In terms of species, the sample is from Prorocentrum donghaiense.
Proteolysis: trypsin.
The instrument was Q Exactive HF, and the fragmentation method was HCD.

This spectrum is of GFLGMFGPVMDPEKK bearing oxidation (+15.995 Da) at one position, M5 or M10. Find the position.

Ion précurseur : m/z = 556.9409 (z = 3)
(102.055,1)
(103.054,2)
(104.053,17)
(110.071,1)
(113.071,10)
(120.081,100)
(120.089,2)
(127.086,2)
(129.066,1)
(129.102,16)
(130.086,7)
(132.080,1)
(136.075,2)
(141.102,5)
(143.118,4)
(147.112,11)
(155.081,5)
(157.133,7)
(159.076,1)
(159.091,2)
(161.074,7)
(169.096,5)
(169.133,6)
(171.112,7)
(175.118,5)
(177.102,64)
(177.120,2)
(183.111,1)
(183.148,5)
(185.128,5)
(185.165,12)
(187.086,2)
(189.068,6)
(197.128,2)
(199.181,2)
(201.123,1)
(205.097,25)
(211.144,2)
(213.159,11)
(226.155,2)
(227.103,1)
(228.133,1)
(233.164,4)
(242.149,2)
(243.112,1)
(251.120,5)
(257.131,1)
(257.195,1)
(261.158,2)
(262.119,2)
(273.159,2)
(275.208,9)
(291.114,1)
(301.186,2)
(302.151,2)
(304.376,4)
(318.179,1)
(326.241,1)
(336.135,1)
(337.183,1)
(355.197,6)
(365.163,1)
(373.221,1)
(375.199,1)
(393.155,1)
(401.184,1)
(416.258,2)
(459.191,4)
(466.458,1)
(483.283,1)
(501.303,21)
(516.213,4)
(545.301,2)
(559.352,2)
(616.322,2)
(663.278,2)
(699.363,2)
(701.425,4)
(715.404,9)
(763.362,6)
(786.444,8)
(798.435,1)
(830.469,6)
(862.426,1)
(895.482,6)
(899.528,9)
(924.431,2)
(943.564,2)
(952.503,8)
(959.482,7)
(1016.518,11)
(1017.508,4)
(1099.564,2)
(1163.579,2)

The signal assigned to y6 at 763.362, y8 at 959.482 and y9 at 1016.518 is compatible with M10 and not with M5. The modified site is M10, giving GFLGMFGPVM[Oxidation]DPEKK.

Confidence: very strong
Fragment ions:
y1 147.112
y2 275.208
y4 501.303
y5 616.322
y6 763.362
y7 862.426
y8 959.482
y9 1016.518
y10 1163.579
b2 205.097
b3 318.179
b4 375.199
y1-H2O 129.102
y1-NH3 130.086
y2-H2O 257.195
y4-H2O 483.283
y4-H2O++ 242.149
y6-CH4SO 699.363
y7-CH4SO 798.435
y8-CH4SO 895.482
y9-CH4SO 952.503
b2-H2O 187.086
a2 177.102
internal GP-CO 127.086
internal LG-CO 143.118
internal GP 155.081
internal GM-CO 161.074
internal PV-CO 169.133
internal LG 171.112
internal GM 189.068
internal PV 197.128
internal PE 227.103
internal FL-CO 233.164
internal FL 261.158
internal LGM 302.151
internal GMF 336.135
internal PEK-H2O 337.183
internal PEK 355.197
internal GMFG 393.155
internal GPVM[Oxidation] 401.184
internal PVM[Oxidation]D 459.191
E immonium 102.055
M immonium 104.053
F immonium 120.081